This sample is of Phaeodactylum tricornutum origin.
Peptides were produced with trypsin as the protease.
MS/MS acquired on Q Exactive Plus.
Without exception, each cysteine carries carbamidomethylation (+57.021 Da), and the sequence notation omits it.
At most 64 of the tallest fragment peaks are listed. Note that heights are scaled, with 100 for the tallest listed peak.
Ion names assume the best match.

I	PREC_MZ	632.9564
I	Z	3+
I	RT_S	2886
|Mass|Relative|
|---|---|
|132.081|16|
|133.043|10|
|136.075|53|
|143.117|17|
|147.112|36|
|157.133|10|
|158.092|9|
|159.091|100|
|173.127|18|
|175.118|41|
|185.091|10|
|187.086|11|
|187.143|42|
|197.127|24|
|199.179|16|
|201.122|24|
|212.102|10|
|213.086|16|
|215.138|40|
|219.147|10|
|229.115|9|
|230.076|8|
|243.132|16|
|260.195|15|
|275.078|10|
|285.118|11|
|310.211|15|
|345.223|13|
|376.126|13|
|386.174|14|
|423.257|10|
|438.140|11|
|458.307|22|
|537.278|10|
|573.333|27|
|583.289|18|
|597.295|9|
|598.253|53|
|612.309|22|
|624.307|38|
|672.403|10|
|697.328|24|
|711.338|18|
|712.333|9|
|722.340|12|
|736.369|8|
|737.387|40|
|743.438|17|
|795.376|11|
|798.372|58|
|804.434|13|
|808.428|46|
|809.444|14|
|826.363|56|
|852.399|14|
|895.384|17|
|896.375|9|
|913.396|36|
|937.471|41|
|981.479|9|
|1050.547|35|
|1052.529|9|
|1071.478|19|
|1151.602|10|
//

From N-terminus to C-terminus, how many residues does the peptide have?
The peptide is 15 residues long.

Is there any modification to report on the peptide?
No reportable modification.

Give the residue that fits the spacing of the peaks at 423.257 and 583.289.
Gap 160.032: cysteine (C) with carbamidomethylation, residue mass 160.031.

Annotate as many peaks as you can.
| m/z | ion |
|---|---|
| 147.112 | y1 +K |
| 260.195 | y2 +I |
| 423.257 | y3 +Y |
| 583.289 | y4 +C |
| 697.328 | y5 +N |
| 798.372 | y6 +T |
| 1071.478 | y8 +SW |
| 230.076 | b2 +ND |
| 386.174 | b3 +R |
| 598.253 | b5 +PD |
| 711.338 | b6 +I |
| 826.363 | b7 +D |
| 913.396 | b8 +S |
| 895.384 | b8-H2O |
| 896.375 | b8-NH3 |
| 376.126 | int(TNC) |
| 438.140 | int(NCY) |
| 133.043 | Imm-C(cam) |
| 136.075 | Imm-Y |
| 159.091 | Imm-W |

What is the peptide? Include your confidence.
{"NDRPDIDSWTNCYIK": "firm"}